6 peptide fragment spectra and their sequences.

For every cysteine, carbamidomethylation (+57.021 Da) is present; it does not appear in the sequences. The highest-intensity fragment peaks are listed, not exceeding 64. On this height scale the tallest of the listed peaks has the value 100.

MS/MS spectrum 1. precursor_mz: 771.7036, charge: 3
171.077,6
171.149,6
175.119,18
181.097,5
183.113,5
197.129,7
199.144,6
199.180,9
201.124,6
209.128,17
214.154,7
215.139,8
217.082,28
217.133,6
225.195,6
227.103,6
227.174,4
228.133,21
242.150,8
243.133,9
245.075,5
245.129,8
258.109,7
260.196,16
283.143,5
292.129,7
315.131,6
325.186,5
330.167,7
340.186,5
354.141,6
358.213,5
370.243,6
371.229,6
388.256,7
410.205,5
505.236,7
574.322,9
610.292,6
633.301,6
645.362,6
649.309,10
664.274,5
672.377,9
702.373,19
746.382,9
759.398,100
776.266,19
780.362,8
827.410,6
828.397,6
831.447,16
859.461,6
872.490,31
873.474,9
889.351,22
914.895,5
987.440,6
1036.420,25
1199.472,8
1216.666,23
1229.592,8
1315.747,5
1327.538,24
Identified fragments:
199.180: internal-LL-28
214.154: internal-QL-28
217.082: a2
227.174: internal-LL
228.133: internal-LGG
242.150: internal-QL
245.075: b2
258.109: internal-EQ
260.196: y2
292.129: internal-YQ
315.131: internal-GEQ
370.243: y3-18
371.229: y3-17
388.256: y3
574.322: y5
645.362: y6
664.274: b10(2+)
702.373: y7
759.398: y8
776.266: b6
872.490: y9
889.351: b7
1036.420: b8
1199.472: b9
1327.538: b10
Proposed peptide: DECSFHIFYQLLGGAGEQLK picked at isotope +1, probability 90%
Monoisotopic mass: 2311.0943 Da

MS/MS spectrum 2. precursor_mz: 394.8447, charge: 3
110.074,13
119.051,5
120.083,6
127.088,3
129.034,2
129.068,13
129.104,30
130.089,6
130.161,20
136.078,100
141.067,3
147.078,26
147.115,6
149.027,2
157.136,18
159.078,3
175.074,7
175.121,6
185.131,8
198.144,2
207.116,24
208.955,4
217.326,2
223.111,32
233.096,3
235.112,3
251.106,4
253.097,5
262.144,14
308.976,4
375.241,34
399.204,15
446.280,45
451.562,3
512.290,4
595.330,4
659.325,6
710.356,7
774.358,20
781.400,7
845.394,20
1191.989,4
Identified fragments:
110.074: imm H
129.104: y1-18
130.089: y1-17
136.078: imm Y
147.078: a2
147.115: y1
175.074: b2
207.116: internal-YA-28
223.111: internal-SY-28
233.096: internal-SY-18
235.112: internal-YA
251.106: internal-SY
253.097: internal-HD
262.144: y2
399.204: y3
512.290: y4
595.330: y5-64
659.325: y5
710.356: y6-64
774.358: y6
781.400: y7-64
845.394: y7
Proposed peptide: SSYADM[+15.9949]LHDK, probability 99%
Monoisotopic mass: 1181.5023 Da
Precursor error: +8.4 ppm

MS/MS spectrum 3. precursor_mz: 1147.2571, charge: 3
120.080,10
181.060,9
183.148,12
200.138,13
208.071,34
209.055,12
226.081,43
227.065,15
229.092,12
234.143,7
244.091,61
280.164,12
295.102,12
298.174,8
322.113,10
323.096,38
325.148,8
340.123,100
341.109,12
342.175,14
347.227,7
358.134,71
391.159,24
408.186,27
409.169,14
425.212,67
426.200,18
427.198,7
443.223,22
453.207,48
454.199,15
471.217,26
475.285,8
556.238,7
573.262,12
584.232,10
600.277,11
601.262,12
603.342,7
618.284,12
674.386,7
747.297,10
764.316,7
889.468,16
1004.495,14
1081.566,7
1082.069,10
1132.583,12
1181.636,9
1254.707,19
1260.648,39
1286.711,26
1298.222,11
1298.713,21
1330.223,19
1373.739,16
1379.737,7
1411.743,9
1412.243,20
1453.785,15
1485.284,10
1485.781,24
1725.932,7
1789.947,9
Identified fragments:
120.080: imm F
200.138: internal-AK
226.081: b2-18
227.065: b2-17
229.092: internal-NN
234.143: y2
244.091: b2
280.164: internal-SPI-18
298.174: internal-SPI
340.123: b3-18
341.109: b3-17
342.175: internal-NNI
347.227: y3
358.134: b3
443.223: a4
453.207: b4-18
471.217: b4
475.285: y4
600.277: b5-18
601.262: b5-17
603.342: y5
618.284: b5
674.386: y6
764.316: b6-17
889.468: y8
1004.495: y9
1081.566: y21(2+)
1082.069: y21(2+) 13C
1132.583: y10
1181.636: y23(2+)
1260.648: y12
1298.222: y26-64(2+)
1298.713: y26-64(2+) 13C
1330.223: y26(2+)
1373.739: y13
1379.737: y27-64(2+)
1411.743: y27(2+)
1412.243: y27(2+) 13C
1485.284: y28(2+)
1485.781: y28(2+) 13C
1725.932: y17-64
1789.947: y17
Proposed peptide: ENNIFYSPISITSALGM[+15.9949]VLLGAKDNTAQQISK, probability 99%
Monoisotopic mass: 3438.7705 Da
Precursor error: -6.1 ppm

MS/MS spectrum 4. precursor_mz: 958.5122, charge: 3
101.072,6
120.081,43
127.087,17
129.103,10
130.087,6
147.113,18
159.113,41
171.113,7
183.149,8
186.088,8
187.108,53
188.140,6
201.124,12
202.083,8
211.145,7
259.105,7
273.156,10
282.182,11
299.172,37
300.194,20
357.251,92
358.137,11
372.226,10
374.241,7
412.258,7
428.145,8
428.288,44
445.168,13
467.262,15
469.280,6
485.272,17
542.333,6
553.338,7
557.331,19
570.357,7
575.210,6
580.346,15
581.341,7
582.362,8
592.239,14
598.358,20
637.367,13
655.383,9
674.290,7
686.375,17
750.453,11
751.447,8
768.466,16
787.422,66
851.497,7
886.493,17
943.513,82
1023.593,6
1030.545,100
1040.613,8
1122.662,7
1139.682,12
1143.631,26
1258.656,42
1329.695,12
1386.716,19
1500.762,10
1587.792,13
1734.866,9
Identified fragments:
101.072: imm Q
120.081: imm F
129.103: y1-18
130.087: y1-17
147.113: y1
159.113: a2
171.113: internal-LG
183.149: internal-PL-28
186.088: internal-GQ
187.108: b2
201.124: internal-LS
202.083: internal-SN
211.145: internal-PL
259.105: internal-SNG
273.156: internal-TK[+43.0058]
282.182: b3-18
299.172: internal-LGQ
300.194: b3
357.251: y3
358.137: internal-NGAD
372.226: internal-TK[+43.0058]V
412.258: internal-LGQL
428.288: y4
467.262: b5-18
485.272: b5
557.331: y5
580.346: b6-18
598.358: b6
637.367: b7-18
655.383: b7
686.375: y6
750.453: b8-18
768.466: b8
787.422: y7
851.497: b9-18
886.493: y8
943.513: y9
1023.593: b10-17
1030.545: y10
1040.613: b10
1122.662: b11-17
1139.682: b11
1143.631: y11
1258.656: y12
1329.695: y13
1386.716: y14
1500.762: y15
1587.792: y16
1734.866: y17
Proposed peptide: SVLGQLGITK[+43.0058]VFSNGADLSGVTEEAPLK, probability 99%
Monoisotopic mass: 2872.5182 Da
Precursor error: -1.2 ppm

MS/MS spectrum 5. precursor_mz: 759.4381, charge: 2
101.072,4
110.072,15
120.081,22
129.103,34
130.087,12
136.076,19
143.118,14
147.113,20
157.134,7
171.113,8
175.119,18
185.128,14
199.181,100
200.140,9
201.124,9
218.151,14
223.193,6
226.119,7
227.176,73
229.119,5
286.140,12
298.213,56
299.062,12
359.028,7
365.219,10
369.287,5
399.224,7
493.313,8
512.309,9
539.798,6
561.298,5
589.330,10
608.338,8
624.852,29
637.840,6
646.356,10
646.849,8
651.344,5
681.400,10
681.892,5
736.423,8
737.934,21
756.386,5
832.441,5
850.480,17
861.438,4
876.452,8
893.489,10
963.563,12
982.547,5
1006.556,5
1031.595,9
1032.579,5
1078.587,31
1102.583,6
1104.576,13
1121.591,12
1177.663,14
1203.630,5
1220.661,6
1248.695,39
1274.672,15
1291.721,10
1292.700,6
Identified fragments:
120.081: imm F
129.103: a1
130.087: y1-17
147.113: y1
200.140: y2-18
201.124: y2-17
218.151: y2
286.140: internal-AVD
365.219: y3
399.224: internal-IAVD
493.313: y4
539.798: y9(2+)
589.330: y10(2+)
608.338: y5
624.852: y11(2+)
681.400: y12(2+)
850.480: y7
963.563: y8
1078.587: y9
1177.663: y10
1248.695: y11
Proposed peptide: [+43.0058]-IIAVDINKDKFAK, probability 95%
Monoisotopic mass: 1516.8613 Da
Precursor error: +0.2 ppm

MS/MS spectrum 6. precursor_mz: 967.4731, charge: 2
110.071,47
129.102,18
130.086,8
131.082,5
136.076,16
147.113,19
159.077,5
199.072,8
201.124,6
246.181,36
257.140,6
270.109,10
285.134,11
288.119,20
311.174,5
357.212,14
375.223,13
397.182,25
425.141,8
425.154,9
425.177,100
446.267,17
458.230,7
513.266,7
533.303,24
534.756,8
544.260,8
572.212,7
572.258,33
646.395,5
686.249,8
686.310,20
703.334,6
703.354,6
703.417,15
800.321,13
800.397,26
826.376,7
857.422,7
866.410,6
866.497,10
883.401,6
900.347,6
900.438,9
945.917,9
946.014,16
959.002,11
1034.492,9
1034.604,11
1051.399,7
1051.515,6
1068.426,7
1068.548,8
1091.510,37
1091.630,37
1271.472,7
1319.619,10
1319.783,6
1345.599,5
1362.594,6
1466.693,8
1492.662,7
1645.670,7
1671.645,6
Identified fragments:
110.071: imm H
129.102: y1-18
130.086: y1-17
136.076: imm Y
147.113: y1
246.181: y2
270.109: internal-SAE-18
288.119: internal-SAE
357.212: y3-18
375.223: y3
446.267: y4
533.303: y5
534.756: b10(2+)
Proposed peptide: [+43.0058]-SSAHFNRGPAYGLSAEVK, probability 90%
Monoisotopic mass: 1932.9442 Da
Precursor error: -6.5 ppm

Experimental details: Sample origin: Homo sapiens. Digestion enzyme: trypsin. Precursor fragmentation: HCD.